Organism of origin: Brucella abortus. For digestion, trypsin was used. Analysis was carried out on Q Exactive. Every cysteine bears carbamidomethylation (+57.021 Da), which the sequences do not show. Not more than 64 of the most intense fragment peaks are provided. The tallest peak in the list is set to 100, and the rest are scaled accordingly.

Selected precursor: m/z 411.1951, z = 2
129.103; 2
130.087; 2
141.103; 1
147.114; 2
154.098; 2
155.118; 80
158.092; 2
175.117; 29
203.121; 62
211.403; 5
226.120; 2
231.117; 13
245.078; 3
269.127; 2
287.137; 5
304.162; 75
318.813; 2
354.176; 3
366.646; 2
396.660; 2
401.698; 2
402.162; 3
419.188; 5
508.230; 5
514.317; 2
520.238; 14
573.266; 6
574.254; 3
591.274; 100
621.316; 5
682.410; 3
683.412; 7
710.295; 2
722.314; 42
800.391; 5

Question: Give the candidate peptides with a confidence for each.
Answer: VMATDER
Certainty: very high

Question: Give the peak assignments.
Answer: 158.092 [y1-NH3+], 175.117 [y1+], 203.121 [a2+], 231.117 [b2+], 245.078 [internal DE], 287.137 [y2-NH3+], 304.162 [y2+], 402.162 [y3-NH3+], 419.188 [y3+], 520.238 [y4+], 573.266 [y5-H2O+], 591.274 [y5+], 722.314 [y6+]